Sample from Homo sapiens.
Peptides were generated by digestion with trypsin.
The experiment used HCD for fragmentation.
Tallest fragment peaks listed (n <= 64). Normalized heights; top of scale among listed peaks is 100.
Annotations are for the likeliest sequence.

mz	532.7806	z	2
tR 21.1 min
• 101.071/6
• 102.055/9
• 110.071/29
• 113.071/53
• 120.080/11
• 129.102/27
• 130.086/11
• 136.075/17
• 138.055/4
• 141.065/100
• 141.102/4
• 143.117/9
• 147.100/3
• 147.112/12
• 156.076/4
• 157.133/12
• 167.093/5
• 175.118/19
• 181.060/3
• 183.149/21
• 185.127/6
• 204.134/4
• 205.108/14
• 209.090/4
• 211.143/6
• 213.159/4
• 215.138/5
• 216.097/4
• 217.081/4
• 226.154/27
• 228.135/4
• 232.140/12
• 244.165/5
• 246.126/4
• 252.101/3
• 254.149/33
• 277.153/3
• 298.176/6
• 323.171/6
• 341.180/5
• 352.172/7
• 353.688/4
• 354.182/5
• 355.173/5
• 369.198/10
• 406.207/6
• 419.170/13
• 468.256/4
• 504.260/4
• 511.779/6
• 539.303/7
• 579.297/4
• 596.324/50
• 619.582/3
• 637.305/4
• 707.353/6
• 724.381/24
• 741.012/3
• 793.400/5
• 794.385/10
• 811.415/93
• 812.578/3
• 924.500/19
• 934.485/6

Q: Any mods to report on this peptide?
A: Yes - carbamylation on the N-terminus.

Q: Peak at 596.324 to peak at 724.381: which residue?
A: The separation is 128.057, consistent with glutamine (Q) at residue mass 128.059.

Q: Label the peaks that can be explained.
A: 101.071 [imm(Q)], 110.071 [imm(H)], 113.071 [a1], 141.065 [b1], 175.118 [y1], 216.097 [SQ internal], 226.154 [a2], 228.135 [GGI internal], 232.140 [y2], 254.149 [b2], 323.171 [b3-18], 341.180 [b3], 352.172 [y3-17], 354.182 [y7-17^2], 369.198 [y3], 406.207 [y8^2], 539.303 [y5], 579.297 [y6-17], 596.324 [y6], 707.353 [y7-17], 724.381 [y7], 793.400 [y8-18], 794.385 [y8-17], 811.415 [y8], 924.500 [y9]

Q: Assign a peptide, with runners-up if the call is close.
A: (+43.01)-PISQGGIHGR (0.99)

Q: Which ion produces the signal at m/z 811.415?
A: That peak, m/z 811.415, is y8: the last 8 residues (SQGGIHGR), charge 1+.

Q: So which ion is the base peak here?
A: The peak at m/z 141.065 is assigned to b1, which represents the first residue (P), charge 1+.